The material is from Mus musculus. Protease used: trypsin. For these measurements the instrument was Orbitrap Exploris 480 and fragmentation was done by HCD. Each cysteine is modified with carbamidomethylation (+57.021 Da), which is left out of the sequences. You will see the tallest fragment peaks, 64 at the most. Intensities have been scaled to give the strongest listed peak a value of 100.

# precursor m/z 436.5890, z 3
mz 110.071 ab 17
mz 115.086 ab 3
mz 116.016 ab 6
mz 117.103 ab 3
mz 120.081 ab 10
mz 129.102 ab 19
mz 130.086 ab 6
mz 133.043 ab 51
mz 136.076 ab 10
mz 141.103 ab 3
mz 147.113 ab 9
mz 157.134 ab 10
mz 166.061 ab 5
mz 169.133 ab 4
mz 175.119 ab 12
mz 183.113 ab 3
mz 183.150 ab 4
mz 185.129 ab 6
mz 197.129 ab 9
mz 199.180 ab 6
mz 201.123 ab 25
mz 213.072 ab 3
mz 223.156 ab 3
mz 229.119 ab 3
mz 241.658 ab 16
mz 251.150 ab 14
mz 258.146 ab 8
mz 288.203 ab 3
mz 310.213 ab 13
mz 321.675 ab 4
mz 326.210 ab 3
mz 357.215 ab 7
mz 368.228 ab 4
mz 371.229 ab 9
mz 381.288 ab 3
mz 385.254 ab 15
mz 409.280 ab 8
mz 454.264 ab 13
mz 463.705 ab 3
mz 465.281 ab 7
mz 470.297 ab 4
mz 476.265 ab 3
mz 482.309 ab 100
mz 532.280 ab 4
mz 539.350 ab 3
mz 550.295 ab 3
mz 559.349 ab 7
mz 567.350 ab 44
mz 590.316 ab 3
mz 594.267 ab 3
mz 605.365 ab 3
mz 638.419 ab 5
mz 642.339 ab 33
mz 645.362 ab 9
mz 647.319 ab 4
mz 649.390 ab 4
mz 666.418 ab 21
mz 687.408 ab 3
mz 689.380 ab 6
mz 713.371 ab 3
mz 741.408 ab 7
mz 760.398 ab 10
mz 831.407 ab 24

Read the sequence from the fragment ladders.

The precursor, m/z 436.5890 with charge state 3+, has neutral mass 1306.745 Da.

From the C-terminus, the y series, with water plus one proton (19.018) as its origin:
y1 175.119: +156.101 = R
y2 288.203: +113.084 = L/I
y3 385.254: +97.051 = P
y4 482.309: +97.055 = P
y5 642.339: +160.030 = C(+57.02)
y6 741.408: +99.069 = V
Subtract the last y ion from the whole peptide (MH+): 566.34 = an open gap

b series, N-terminal residue first, counted from a proton (1.007):
b2 258.146: +257.139 = maybe E + K, or R + T; order not shown
b4 454.264: +196.118 = maybe P + V; order not shown
b5 567.350: +113.086 = L/I
b6 666.418: +99.068 = V

These singly charged ions give only part of the sequence: {257.139}{196.118}LVCPPLR. Any L could be I.

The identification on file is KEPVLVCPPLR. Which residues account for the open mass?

- KE: calculated 257.138, observed 257.139
- PV: calculated 196.121, observed 196.118
Calculated mass 1306.743 Da; observed 1306.745 Da.

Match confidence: very strong, 99%
Assignments: 482.309 y4; 133.043 imm. C(cam); 567.350 b5; 642.339 y5; 666.418 b6; 241.658 y4++; 385.254 y3; 310.213 internal-PVL; 454.264 b4; 175.119 y1; 197.129 internal-PV; 409.280 internal-PVLV; 258.146 b2; 465.281 y4-NH3; 741.408 y6; 321.675 y5++; 368.228 y3-NH3; 649.390 b6-NH3; 169.133 internal-PV-CO; 288.203 y2